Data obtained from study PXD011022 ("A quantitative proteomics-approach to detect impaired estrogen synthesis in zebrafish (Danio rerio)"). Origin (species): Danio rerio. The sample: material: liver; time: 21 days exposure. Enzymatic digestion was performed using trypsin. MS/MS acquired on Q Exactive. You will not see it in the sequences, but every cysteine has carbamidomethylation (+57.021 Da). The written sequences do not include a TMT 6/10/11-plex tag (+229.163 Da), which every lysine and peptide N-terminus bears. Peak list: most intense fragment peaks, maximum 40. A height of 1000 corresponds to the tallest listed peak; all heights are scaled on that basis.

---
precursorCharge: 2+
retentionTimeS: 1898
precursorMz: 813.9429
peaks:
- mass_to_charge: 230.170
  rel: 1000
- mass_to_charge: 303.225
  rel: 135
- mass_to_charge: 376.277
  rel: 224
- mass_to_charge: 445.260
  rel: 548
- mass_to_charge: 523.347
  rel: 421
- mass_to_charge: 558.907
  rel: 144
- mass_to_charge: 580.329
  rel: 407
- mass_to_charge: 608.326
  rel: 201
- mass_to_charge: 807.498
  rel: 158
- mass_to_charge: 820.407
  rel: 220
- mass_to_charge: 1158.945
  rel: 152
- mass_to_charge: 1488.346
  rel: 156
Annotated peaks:
ion	m/z
tag ion	230.170
a1	303.225
y1	376.277
b2	445.260
y2	523.347
a3	580.329
b3	608.326
y5	807.498
b5	820.407
Shortlist: {"TNYPDNAVFK": "99%"}
Formula: C69[13C]8H117N15[15N]2O21; Calculated monoisotopic mass: 1625.8819 Da; Bonds covered: 5 of 9; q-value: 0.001; Measured neutral mass: 1625.871 Da; Residues whose order the peaks leave open: T1-N2, P4-D5, N6-V8